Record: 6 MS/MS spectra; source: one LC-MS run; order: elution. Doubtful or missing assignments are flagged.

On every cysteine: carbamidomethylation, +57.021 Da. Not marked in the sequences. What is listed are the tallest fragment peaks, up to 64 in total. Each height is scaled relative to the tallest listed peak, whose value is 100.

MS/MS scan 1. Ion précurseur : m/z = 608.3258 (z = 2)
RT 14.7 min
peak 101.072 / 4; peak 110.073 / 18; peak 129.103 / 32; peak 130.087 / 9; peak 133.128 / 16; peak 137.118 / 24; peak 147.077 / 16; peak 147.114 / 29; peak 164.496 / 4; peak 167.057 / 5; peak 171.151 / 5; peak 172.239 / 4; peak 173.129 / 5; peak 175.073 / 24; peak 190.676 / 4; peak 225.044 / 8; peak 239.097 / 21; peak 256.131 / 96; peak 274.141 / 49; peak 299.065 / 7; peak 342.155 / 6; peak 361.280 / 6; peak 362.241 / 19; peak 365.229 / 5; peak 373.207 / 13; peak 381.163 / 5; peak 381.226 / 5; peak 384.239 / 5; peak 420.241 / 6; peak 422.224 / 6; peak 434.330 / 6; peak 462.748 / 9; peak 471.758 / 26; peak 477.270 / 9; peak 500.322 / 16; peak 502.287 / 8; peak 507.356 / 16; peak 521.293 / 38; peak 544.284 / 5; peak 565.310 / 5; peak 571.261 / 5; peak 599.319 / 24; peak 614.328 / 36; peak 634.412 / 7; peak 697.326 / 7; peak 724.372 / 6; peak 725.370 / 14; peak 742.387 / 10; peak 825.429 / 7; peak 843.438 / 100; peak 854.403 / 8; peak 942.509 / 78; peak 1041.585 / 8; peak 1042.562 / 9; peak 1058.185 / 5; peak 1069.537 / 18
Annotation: {"147.114": "y1", "362.241": "y3", "477.270": "y4", "614.328": "y5", "742.387": "y6", "843.438": "y7", "422.224": "y7 2+", "942.509": "y8", "471.758": "y8 2+", "1041.585": "y9", "521.293": "y9 2+", "175.073": "b2", "274.141": "b3", "373.207": "b4", "854.403": "b8", "1069.537": "b10", "129.103": "y1-H2O", "130.087": "y1-NH3", "724.372": "y6-H2O", "725.370": "y6-NH3", "825.429": "y7-H2O", "462.748": "y8-H2O 2+", "256.131": "b3-H2O", "147.077": "a2", "599.319": "prec-H2O 2+", "101.072": "imm. Q", "110.073": "imm. H"}
Best match: SSVVTQHDSKK
Match confidence: secure, 99%
Alternative assignments: none
Modifications: none
Chemical formula: C50H86N16O19
From protein: Tyrosine--tRNA ligase, cytoplasmic (YARS1, P54577)

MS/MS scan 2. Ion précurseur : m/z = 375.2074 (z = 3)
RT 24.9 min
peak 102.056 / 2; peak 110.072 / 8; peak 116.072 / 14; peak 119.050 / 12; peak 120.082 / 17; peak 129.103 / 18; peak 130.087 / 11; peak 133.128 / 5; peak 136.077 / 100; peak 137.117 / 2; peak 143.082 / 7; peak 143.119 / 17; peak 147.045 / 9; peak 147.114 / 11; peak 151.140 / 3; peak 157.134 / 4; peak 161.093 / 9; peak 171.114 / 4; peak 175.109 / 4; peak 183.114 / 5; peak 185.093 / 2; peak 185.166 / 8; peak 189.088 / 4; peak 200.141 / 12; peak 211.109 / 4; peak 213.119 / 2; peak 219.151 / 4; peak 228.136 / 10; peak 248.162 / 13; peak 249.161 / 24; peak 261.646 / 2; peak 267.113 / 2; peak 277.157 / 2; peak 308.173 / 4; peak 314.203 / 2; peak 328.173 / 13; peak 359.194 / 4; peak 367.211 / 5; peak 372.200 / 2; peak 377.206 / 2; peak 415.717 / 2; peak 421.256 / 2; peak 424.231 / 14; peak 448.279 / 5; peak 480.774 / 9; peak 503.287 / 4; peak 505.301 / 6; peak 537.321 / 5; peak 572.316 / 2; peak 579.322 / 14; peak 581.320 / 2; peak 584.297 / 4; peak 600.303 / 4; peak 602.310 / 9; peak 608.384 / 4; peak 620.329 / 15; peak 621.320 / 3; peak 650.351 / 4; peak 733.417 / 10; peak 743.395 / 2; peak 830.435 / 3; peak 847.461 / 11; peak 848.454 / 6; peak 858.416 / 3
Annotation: {"147.114": "y1", "248.162": "y2", "377.206": "y3", "505.301": "y4", "620.329": "y5", "733.417": "y6", "367.211": "y6 2+", "847.461": "y7", "424.231": "y7 2+", "480.774": "y8 2+", "277.157": "b2", "129.103": "y1-H2O", "130.087": "y1-NH3", "116.072": "y2-NH3 2+", "359.194": "y3-H2O", "830.435": "y7-NH3", "415.717": "y7-NH3 2+", "249.161": "a2", "200.141": "int. IN-CO", "228.136": "int. IN", "102.056": "imm. E", "136.077": "imm. Y"}
Best match: YINLDKETK
Match confidence: secure, 99%
Alternative assignments: none
Modifications: none
Chemical formula: C50H82N12O17
From protein: NADH dehydrogenase [ubiquinone] iron-sulfur protein 6, mitochondrial (NDUFS6, O75380)

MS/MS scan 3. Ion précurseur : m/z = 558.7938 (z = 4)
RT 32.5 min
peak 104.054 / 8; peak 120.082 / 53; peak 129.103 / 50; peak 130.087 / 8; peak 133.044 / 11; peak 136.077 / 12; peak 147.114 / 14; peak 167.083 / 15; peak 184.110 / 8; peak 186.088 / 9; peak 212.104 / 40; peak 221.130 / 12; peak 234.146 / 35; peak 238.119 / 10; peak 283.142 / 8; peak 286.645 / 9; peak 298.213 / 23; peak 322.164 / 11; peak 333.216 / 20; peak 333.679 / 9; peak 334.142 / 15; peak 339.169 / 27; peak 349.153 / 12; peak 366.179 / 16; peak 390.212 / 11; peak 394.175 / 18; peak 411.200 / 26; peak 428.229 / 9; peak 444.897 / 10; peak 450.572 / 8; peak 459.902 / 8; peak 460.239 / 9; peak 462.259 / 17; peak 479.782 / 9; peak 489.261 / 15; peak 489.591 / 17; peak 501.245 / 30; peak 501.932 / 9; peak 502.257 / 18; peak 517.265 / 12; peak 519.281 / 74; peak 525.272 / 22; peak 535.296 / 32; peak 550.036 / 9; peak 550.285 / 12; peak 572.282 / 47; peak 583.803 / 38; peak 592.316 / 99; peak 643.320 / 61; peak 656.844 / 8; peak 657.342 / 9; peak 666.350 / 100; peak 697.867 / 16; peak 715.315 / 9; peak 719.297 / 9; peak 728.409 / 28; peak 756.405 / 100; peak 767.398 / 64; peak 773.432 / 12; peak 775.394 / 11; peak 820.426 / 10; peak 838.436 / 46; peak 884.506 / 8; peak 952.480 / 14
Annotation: {"147.114": "y1", "234.146": "y2", "333.216": "y3", "462.259": "y4", "519.281": "y5", "666.350": "y6", "333.679": "y6 2+", "767.398": "y7", "838.436": "y8", "952.480": "y9", "525.272": "y10 2+", "501.245": "b4", "572.282": "b5", "286.645": "b5 2+", "643.320": "b6", "322.164": "b6 2+", "756.405": "b7", "884.506": "b8", "535.296": "b10 2+", "592.316": "b11 2+", "697.867": "b13 2+", "489.261": "b14 3+", "129.103": "y1-H2O", "130.087": "y1-NH3", "502.257": "y5-NH3", "820.426": "y8-H2O", "583.803": "b11-NH3 2+", "775.394": "b15-NH3 2+", "728.409": "a7", "184.110": "int. NP-CO", "186.088": "int. GQ", "212.104": "int. NP", "283.142": "int. PNA", "334.142": "int. FGE", "428.229": "int. KGQN", "120.082": "imm. F", "489.591": "b14 3+ M+1"}
Best match: RDTQAAIKGQNPNATFGEVSK
Match confidence: secure, 99%
Alternative assignments: none
Modifications: none
Chemical formula: C94H154N30O33

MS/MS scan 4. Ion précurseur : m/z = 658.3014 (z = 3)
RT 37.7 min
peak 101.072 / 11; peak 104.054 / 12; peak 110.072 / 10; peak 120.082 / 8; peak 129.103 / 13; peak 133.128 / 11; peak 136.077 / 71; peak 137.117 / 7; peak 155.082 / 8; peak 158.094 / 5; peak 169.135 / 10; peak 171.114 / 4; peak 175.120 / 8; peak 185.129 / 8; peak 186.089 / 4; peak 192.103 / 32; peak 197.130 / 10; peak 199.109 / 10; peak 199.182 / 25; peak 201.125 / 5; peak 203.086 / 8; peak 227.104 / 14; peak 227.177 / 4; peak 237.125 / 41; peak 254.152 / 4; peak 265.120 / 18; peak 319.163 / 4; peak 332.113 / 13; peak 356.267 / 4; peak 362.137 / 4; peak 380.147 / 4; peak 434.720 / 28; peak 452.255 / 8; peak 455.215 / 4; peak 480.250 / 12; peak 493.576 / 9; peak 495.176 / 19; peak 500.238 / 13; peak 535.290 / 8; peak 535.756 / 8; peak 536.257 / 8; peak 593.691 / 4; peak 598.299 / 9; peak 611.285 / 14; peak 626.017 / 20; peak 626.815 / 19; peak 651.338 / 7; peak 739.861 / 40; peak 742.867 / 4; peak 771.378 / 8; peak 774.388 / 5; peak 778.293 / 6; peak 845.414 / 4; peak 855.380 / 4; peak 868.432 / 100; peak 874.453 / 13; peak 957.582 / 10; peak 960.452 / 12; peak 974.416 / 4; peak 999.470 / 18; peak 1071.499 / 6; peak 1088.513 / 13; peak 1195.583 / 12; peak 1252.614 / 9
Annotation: {"175.120": "y1", "771.378": "y7", "868.432": "y8", "434.720": "y8 2+", "999.470": "y9", "500.238": "y9 2+", "1195.583": "y11", "598.299": "y11 2+", "1252.614": "y12", "626.815": "y12 2+", "739.861": "y14 2+", "265.120": "b2", "380.147": "b3", "495.176": "b4", "778.293": "b7", "974.416": "b9", "158.094": "y1-NH3", "362.137": "b3-H2O", "237.125": "a2", "155.082": "int. GP", "169.135": "int. PV-CO", "197.130": "int. PV", "199.109": "int. PE-CO", "227.104": "int. PE", "254.152": "int. GPV", "332.113": "int. TDD", "480.250": "int. PEGPV", "611.285": "int. PEGPVM", "104.054": "imm. M", "110.072": "imm. H", "136.077": "imm. Y"}
Best match: YTDDPEGPVMPGSHSVER
Match confidence: secure, 99%
Alternative assignments: none
Modifications: none
Chemical formula: C83H125N23O31S
From protein: Nuclear cap-binding protein subunit 1 (NCBP1, Q09161)

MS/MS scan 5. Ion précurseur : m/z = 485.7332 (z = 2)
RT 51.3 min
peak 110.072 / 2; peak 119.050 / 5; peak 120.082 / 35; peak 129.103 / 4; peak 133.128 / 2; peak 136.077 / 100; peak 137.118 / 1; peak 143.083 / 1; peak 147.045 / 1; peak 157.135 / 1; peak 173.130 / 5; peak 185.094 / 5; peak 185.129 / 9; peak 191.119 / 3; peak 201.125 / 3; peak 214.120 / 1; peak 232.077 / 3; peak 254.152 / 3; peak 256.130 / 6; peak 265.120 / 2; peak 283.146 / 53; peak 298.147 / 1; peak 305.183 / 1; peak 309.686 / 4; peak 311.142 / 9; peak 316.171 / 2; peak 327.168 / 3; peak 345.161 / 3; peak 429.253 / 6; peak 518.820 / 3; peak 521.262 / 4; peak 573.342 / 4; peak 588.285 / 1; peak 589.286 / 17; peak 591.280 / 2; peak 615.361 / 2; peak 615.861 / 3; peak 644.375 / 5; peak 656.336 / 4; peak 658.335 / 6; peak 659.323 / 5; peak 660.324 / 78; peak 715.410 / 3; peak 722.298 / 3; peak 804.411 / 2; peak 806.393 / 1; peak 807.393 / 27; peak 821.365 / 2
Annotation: {"589.286": "y5", "660.324": "y6", "807.393": "y7", "311.142": "b2", "283.146": "a2", "120.082": "imm. F", "136.077": "imm. Y"}
Best match: YFAEDAVR
Match confidence: uncertain, 45%
Alternative assignments: none

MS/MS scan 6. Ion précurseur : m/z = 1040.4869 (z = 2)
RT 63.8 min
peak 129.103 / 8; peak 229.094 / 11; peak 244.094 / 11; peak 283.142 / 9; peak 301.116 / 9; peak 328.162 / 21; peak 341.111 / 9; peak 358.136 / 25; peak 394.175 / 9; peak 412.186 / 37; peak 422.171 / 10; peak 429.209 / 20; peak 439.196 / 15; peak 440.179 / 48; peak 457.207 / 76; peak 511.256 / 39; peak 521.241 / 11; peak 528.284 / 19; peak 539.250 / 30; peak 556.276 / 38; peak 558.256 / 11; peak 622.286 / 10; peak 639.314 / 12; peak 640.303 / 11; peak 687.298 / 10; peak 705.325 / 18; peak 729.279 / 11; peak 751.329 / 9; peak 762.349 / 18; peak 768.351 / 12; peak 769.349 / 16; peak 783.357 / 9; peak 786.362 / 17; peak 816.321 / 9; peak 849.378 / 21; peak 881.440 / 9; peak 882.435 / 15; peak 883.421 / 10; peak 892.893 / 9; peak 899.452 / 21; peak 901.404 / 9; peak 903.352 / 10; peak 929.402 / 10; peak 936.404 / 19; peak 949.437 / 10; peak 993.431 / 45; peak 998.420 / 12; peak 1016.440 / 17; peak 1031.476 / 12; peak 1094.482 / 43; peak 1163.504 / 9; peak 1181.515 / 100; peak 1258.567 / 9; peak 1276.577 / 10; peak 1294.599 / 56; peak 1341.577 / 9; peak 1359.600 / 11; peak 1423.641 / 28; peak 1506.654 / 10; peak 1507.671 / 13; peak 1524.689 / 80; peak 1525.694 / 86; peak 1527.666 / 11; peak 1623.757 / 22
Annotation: {"705.325": "y6", "762.349": "y7", "849.378": "y8", "936.404": "y9", "993.431": "y10", "1094.482": "y11", "1181.515": "y12", "1294.599": "y13", "1423.641": "y14", "1524.689": "y15", "1623.757": "y16", "328.162": "b4", "457.207": "b5", "556.276": "b6", "786.362": "b8", "899.452": "b9", "901.404": "b19 2+", "1163.504": "y12-H2O", "1276.577": "y13-H2O", "439.196": "b5-H2O", "440.179": "b5-NH3", "539.250": "b6-NH3", "639.314": "b7-H2O", "640.303": "b7-NH3", "768.351": "b8-H2O", "881.440": "b9-H2O", "892.893": "b19-NH3 2+", "949.437": "b20-NH3 2+", "129.103": "a2", "429.209": "a5", "528.284": "a6", "1031.476": "prec-H2O 2+", "229.094": "int. GGN", "244.094": "int. NE", "301.116": "int. GNE", "358.136": "int. GGNE", "1525.694": "y15 M+1"}
Best match: VGGNEVTELSTGSSGHDSSLF
Match confidence: secure, 99%
Alternative assignments: none
Modifications: none
Chemical formula: C86H134N24O36
From protein: Bromodomain-containing protein 7 (BRD7, Q9NPI1)

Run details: Organism: Homo sapiens. Sample conditions: extract: whole proteome; method: triplex SILAC (light/medium/heavy), basic reversed-phase fractionation, Q Exactive; silac mix: light DMSO, medium lenalidomide 1 uM, heavy lenalidomide 10 uM; fraction: 20. Fragmentation was carried out by HCD.